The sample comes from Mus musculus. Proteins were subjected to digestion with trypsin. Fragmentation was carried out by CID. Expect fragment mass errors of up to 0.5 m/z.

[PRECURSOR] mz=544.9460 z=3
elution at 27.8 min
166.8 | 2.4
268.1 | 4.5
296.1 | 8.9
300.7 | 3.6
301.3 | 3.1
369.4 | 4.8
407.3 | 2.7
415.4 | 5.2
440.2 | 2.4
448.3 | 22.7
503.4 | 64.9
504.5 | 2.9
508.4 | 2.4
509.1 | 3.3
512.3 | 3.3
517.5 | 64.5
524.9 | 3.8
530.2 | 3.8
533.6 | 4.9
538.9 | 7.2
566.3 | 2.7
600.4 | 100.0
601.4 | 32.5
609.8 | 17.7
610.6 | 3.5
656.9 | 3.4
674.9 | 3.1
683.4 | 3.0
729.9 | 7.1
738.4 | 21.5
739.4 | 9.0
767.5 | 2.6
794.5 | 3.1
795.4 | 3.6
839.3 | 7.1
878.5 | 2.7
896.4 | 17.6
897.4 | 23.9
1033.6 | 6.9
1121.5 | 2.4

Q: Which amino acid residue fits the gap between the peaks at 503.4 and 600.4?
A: The two peaks differ by 97.0; this matches proline (P), residue mass 97.1.

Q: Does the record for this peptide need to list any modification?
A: Yes, modified as follows: cyclisation to pyroglutamate on the N-terminus.

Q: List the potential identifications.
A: [-17.0265]-QRFPPETGHPSLQR
Match probability: 99%

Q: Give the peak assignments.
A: b2 at 268.1, b5-H2O 2+ at 296.1, b3 at 415.4, y8 2+ at 448.3, y4 at 503.4, y4 M+1 at 504.5, b4 at 512.3, b9 2+ at 517.5, y5 at 600.4, y5 M+1 at 601.4, b12-H2O 2+ at 656.9, y12 2+ at 683.4, b13 2+ at 729.9, b6 at 738.4, b6 M+1 at 739.4, y7 at 794.5, b7 at 839.3, b8 at 896.4, b9 at 1033.6, y10 at 1121.5

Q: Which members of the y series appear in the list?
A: y4, y5, y7, y8, y10 and y12.

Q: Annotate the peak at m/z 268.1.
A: The m/z 268.1 peak is b2, meaning the first 2 residues (QR), charge 1+.

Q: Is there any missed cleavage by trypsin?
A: 1 missed: after R2.

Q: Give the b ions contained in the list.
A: b2, b3, b4, b6, b7, b8, b9 and b13.